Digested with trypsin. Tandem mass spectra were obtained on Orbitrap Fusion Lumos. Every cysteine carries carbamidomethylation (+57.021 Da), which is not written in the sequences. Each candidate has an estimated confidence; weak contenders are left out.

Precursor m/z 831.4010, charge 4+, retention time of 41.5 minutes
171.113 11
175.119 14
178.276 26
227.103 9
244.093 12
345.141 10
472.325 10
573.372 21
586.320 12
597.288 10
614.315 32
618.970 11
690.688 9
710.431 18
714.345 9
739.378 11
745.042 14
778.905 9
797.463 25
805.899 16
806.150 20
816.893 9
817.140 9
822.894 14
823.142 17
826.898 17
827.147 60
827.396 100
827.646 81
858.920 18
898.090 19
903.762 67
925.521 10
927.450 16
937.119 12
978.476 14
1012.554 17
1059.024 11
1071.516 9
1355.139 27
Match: [Acetyl]-KTDQVPEINDWTHCVETSQSQSHTLAIR
Confidence in the match: unlikely
Other possibilities: K[Acetyl]TDQVPEINDWTHCVETSQSQSHTLAIR - unlikely
Localization is not certain.
Precursor neutral mass: 3321.575 Da
Peak labels under the best match: parent-NH3^4 iso1 827.396; parent-NH3^4 iso2 827.646; y23^3 903.762; parent-NH3^4 827.147; b5 614.315; y23^2 1355.139; y7 797.463; y5 573.372; y6 710.431; y15^2 858.920; parent-H2O^4 826.898; y9 1012.554; y16^2 927.450; y1 175.119; a5 586.320; DQ internal 244.093; b1 171.113; y4 472.325; TDQ internal 345.141; y8 925.521; b5-NH3 597.288; y18^3 714.345; PE internal 227.103; y14^2 778.905